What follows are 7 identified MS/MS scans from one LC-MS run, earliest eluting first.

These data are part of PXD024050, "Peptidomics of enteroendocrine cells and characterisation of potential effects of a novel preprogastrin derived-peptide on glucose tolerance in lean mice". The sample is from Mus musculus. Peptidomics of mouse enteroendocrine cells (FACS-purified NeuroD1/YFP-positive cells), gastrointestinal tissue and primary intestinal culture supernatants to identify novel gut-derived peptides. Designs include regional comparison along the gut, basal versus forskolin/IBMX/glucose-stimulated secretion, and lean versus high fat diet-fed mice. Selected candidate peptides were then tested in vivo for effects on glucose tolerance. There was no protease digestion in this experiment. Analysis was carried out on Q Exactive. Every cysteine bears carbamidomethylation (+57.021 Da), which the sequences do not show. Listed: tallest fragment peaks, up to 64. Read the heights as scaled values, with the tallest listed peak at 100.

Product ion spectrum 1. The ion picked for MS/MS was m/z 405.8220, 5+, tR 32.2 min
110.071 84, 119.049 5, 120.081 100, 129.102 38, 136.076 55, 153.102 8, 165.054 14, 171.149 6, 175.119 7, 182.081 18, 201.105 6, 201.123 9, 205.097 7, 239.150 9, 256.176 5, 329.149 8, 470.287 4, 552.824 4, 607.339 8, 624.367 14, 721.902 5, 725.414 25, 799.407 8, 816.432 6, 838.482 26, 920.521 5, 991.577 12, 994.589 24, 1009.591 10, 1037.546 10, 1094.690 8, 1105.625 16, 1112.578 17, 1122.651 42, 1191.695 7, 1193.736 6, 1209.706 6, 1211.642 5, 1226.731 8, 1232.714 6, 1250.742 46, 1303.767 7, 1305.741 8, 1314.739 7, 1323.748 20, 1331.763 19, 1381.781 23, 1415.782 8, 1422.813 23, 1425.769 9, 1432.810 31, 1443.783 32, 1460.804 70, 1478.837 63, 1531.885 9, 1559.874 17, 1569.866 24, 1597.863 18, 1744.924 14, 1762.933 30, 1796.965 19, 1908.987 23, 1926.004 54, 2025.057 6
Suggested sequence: VEVKRPRGVSLSNHHFY - 90%
Formula: C91H141N29O24
Calculated mass: 2024.0704 Da
Intensity explained: 34%
Fragment annotation:
  110.071 imm(H)
  120.081 imm(F)
  136.076 imm(Y)
  182.081 y1
  201.123 a2
  329.149 y2
  1422.813 b13
  1531.885 a14
  1559.874 b14
  1796.965 y15
  1908.987 y16-NH3
  1926.004 y16

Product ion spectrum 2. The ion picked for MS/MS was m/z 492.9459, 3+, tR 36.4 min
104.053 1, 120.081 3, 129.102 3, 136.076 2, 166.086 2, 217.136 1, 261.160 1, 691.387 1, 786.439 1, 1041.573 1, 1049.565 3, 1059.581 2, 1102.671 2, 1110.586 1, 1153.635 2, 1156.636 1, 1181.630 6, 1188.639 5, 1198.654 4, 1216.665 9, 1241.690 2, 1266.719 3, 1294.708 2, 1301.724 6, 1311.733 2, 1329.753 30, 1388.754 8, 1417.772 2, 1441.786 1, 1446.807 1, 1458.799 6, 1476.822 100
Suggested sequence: ASLRMARANARLF - 90%
Formula: C63H109N23O16S
Calculated mass: 1475.8143 Da
Intensity explained: 68%
Fragment annotation:
  104.053 imm(M)
  120.081 imm(F)
  166.086 y1
  261.160 y2-H2O
  691.387 y6
  786.439 b7
  1049.565 y9
  1181.630 b11-NH3
  1188.639 y10-NH3
  1198.654 b11
  1294.708 b12-NH3
  1301.724 y11-NH3
  1311.733 b12
  1388.754 y12-NH3
  1476.822 precursor

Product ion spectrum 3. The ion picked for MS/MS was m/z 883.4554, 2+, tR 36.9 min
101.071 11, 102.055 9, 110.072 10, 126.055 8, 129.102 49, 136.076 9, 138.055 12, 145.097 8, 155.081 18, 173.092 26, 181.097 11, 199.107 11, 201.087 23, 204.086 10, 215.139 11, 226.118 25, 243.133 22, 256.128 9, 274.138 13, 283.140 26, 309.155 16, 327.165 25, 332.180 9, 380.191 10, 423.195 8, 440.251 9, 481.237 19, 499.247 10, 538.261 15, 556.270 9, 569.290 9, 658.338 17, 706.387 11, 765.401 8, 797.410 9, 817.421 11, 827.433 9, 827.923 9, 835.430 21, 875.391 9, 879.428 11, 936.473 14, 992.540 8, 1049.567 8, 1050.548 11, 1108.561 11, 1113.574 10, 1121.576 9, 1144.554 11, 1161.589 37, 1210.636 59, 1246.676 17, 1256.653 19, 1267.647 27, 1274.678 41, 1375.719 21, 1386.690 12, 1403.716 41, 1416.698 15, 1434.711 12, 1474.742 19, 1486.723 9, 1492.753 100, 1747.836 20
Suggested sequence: TATPGAGPPTKEPTQLEA - 90%
Formula: C76H124N20O28
Calculated mass: 1764.8894 Da
Intensity explained: 58%
Fragment annotation:
  101.071 imm(Q)
  102.055 imm(E)
  145.097 a2
  155.081 b2-H2O
  173.092 b2
  181.097 int TP-H2O
  199.107 int TP
  201.087 y2-H2O
  215.139 int LE-CO
  226.118 int PGA
  243.133 int LE
  256.128 b3-H2O
  274.138 b3
  283.140 int PGAG
  309.155 int PTQ-H2O
  327.165 int PTQ
  332.180 y3
  380.191 int PGAGP
  440.251 int PTQL
  481.237 b6-H2O
  499.247 b6
  538.261 b7-H2O
  556.270 b7
  569.290 int PTQLE
  658.338 y6
  765.401 b16-H2O^2
  797.410 y16^2
  1108.561 b12
  1113.574 y10
  1210.636 y11
  1267.647 y12
  1416.698 b15-H2O
  1434.711 b15
  1474.742 y15-H2O
  1492.753 y15

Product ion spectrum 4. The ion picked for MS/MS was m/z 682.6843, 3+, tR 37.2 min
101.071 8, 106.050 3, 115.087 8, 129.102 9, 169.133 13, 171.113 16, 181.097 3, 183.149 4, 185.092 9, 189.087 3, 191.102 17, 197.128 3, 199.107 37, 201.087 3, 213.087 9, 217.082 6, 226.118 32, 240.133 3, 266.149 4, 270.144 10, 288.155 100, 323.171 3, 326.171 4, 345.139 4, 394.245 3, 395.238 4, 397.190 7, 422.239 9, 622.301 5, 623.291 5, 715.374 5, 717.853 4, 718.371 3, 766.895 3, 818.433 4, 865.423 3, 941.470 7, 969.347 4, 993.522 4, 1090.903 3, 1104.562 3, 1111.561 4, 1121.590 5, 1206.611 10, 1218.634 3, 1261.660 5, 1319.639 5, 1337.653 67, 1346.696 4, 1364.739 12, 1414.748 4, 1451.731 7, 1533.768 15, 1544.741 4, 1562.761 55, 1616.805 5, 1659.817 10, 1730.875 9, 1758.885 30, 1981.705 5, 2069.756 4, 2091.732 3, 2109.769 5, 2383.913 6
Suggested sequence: SEQKGGKPEPPAMPQPVPTA - 99%
Formula: C89H144N24O29S
Calculated mass: 2045.0252 Da
Intensity explained: 72%
Fragment annotation:
  101.071 imm(Q)
  169.133 int PV-CO
  171.113 int PT-CO
  181.097 int PT-H2O
  189.087 a2
  191.102 y2
  197.128 int PV
  199.107 int PT
  217.082 b2
  226.118 int PQ
  266.149 int PPA
  270.144 y3-H2O
  288.155 y3
  323.171 int PQP
  345.139 b3
  397.190 int PPAM
  422.239 int PQPV
  622.301 int PPAMPQ
  715.374 b7
  717.853 b14^2
  941.470 b9
  1206.611 b12
  1319.639 b13-H2O
  1337.653 b13
  1544.741 b15-H2O
  1562.761 b15
  1659.817 b16
  1758.885 b17

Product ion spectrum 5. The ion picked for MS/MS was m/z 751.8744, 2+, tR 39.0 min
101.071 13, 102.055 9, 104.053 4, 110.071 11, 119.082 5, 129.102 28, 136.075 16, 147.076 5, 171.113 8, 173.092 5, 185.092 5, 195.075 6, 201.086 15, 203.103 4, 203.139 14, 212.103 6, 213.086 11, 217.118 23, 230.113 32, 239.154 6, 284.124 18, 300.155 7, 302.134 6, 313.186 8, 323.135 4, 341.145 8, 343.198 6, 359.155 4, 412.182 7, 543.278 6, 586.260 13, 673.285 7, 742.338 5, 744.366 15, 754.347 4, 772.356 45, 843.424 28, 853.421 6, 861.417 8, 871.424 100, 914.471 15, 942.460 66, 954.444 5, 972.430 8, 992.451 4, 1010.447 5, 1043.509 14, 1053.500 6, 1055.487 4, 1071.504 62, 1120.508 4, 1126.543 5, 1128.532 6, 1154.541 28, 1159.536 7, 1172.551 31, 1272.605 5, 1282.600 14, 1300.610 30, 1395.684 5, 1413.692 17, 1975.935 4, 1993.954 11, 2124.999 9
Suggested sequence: ANREDSVVAETQLA - 99%
Formula: C61H103N19O25
Calculated mass: 1501.7372 Da
Intensity explained: 75%
Fragment annotation:
  101.071 imm(Q)
  102.055 imm(E)
  171.113 int VA
  173.092 int AE-CO
  201.086 int AE
  203.139 y2
  212.103 int TQ-H2O
  230.113 int TQ
  284.124 int DSV-H2O
  300.155 int VAE
  302.134 int DSV
  313.186 y3-H2O
  341.145 int ETQ-H2O
  343.198 int TQL
  359.155 int ETQ
  543.278 y5-H2O
  586.260 b5
  673.285 b6
  744.366 a7
  754.347 b7-H2O
  772.356 b7
  843.424 a8
  853.421 b8-H2O
  871.424 b8
  914.471 a9
  942.460 b9
  1043.509 a10
  1053.500 b10-H2O
  1071.504 b10
  1154.541 b11-H2O
  1172.551 b11
  1282.600 b12-H2O
  1300.610 b12
  1395.684 b13-H2O
  1413.692 b13

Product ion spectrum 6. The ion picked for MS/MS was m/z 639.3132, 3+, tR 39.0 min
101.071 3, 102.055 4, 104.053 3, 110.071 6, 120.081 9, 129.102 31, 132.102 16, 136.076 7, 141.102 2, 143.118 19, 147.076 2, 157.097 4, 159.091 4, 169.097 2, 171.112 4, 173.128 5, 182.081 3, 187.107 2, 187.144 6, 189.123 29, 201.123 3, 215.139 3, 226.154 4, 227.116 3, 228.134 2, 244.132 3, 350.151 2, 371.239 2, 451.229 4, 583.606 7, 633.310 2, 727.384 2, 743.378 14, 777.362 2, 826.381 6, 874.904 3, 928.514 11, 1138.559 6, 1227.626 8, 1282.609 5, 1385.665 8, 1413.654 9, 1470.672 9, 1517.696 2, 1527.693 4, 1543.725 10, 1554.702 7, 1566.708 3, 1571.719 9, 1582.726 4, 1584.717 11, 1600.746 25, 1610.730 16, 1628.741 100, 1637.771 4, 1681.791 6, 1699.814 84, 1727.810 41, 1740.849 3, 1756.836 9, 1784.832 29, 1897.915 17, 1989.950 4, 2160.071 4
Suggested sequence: SRVGSSSSSFRGSMGTGVGL - 90%
Formula: C77H130N26O29S
Calculated mass: 1914.9218 Da
Intensity explained: 70%
Fragment annotation:
  104.053 imm(M)
  120.081 imm(F)
  129.102 int VG-CO
  132.102 y1
  157.097 int VG
  171.112 y2-H2O
  189.123 y2
  227.116 b2-NH3
  244.132 b5^2
  633.310 precursor-H2O^3
  777.362 b16-H2O^2
  1138.559 b11
  1282.609 b13
  1385.665 a14
  1413.654 b14
  1470.672 b15
  1543.725 a16
  1554.702 b16-NH3
  1571.719 b16
  1600.746 a17
  1610.730 b17-H2O
  1628.741 b17
  1699.814 a18
  1727.810 b18
  1756.836 a19
  1784.832 b19

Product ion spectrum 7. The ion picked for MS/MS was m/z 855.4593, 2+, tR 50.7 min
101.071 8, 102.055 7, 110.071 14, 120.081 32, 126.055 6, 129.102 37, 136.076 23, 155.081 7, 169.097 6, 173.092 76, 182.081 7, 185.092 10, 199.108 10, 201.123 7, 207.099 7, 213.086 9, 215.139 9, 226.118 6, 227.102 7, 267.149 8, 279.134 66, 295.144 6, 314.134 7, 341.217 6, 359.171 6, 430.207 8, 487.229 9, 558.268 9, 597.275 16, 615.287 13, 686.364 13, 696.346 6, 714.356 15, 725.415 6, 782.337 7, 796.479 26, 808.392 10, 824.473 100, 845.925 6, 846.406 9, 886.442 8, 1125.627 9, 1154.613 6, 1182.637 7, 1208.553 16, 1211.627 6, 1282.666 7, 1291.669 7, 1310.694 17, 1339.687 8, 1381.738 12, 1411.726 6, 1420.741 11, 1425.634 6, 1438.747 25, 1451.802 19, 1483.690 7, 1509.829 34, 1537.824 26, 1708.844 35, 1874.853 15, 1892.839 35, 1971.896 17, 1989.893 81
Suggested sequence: RAAAGLGAGVPGFGAGAGVPG - 90%
Formula: C75H120N24O22
Calculated mass: 1708.9009 Da
Intensity explained: 40%
Fragment annotation:
  120.081 imm(F)
  155.081 y2-H2O
  173.092 y2
  359.171 int PGFG
  430.207 int PGFGA
  487.229 int PGFGAG
  796.479 a10
  824.473 b10
  886.442 y11
  1125.627 b13
  1182.637 b14
  1310.694 b16
  1381.738 b17
  1411.726 y18
  1420.741 b18-H2O
  1438.747 b18
  1509.829 a19
  1537.824 b19